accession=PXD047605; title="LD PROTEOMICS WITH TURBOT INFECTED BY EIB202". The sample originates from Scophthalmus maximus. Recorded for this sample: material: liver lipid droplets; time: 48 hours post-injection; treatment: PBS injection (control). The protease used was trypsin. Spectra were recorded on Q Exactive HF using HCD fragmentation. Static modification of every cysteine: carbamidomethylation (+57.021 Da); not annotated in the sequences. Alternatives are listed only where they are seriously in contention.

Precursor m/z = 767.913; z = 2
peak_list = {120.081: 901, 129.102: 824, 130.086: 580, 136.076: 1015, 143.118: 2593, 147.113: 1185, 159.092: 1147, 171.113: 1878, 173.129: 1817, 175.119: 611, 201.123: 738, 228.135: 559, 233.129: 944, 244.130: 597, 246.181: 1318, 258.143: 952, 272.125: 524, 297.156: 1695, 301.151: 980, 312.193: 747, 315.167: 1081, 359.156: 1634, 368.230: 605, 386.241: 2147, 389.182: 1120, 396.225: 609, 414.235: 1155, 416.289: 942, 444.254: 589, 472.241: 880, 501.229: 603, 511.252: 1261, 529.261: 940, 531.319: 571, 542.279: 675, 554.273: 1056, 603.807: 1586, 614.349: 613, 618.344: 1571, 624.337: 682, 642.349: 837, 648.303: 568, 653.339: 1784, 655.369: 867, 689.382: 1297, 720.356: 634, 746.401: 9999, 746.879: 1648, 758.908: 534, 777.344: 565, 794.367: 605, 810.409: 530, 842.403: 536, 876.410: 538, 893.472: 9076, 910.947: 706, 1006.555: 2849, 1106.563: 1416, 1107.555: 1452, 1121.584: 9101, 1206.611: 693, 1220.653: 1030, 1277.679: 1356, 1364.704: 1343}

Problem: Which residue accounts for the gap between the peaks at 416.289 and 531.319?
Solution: The gap comes to 115.030. The residue that fits is aspartate (D), residue mass 115.027.

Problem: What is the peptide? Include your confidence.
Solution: {"GLSGVDLFGASDAVVK": "99%"}

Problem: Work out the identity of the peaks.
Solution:
imm F: 120.08
y1-H2O: 129.10
y1-NH3: 130.09
a2: 143.12
y1: 147.11
b2: 171.11
int. LS-CO: 173.13
int. LS: 201.12
int. SGV: 244.13
y2: 246.18
b3: 258.14
int. GVD: 272.13
b4-H2O: 297.16
b4: 315.17
int. SGVD: 359.16
a5: 386.24
b5-H2O: 396.23
b5: 414.24
y4: 416.29
b6-H2O: 511.25
b6: 529.26
y5: 531.32
a7: 614.35
y6: 618.34
b7-H2O: 624.34
b7: 642.35
y7: 689.38
y8: 746.40
precursor-H2O^2: 758.91
y9: 893.47
y10: 1006.56
y11: 1121.58
y12: 1220.65
y13: 1277.68
y14: 1364.70

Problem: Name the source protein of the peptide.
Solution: Coatomer subunit alpha (F2P81_000299, A0A6A4TGF0), residues 183 to 198; it is shared, with other genes numbering 1.

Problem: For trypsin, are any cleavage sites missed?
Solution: There are none.